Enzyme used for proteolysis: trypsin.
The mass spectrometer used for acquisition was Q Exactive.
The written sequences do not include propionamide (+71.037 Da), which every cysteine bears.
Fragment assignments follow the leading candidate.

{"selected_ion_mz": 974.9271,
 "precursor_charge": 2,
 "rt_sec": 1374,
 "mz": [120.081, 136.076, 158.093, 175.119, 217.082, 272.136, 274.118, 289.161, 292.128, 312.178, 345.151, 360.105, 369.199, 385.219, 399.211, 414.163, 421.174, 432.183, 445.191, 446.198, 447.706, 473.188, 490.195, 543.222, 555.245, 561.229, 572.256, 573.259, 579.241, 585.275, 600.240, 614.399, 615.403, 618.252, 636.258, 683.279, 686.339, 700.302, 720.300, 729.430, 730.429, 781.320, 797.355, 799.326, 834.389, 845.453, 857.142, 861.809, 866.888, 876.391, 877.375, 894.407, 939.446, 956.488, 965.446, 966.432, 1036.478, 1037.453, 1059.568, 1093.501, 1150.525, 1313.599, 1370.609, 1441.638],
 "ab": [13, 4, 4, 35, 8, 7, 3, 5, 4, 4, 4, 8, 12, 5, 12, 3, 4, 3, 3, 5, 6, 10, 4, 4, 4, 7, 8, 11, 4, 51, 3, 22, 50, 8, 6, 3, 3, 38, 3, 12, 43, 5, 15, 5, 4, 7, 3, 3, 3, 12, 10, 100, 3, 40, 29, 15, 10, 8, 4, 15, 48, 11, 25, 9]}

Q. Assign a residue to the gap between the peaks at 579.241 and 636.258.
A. For a gap of 57.017, the match is glycine (G), with residue mass 57.021.

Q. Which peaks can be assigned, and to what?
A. 120.081 [immonium F]; 136.076 [immonium Y]; 158.093 [y1-NH3]; 175.119 [y1]; 217.082 [b2]; 274.118 [int FGS-H2O]; 292.128 [int FGS]; 312.178 [y2]; 399.211 [y3]; 421.174 [b4]; 490.195 [b5-H2O]; 561.229 [b6-H2O]; 579.241 [b6]; 585.275 [y5]; 618.252 [b7-H2O]; 636.258 [b7]; 683.279 [y6-NH3]; 700.302 [y6]; 781.320 [b8-H2O]; 797.355 [y7]; 799.326 [b8]; 866.888 [y18^2+]; 876.391 [y8-H2O]; 877.375 [y8-NH3]; 894.407 [y8]; 965.446 [y9]; 1036.478 [y10]; 1093.501 [y11]; 1150.525 [y12]; 1313.599 [y13]; 1370.609 [y14]; 1441.638 [y15]

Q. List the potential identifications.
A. TDFGSAGYGGAAPPN[Deamidated]GESHR [high]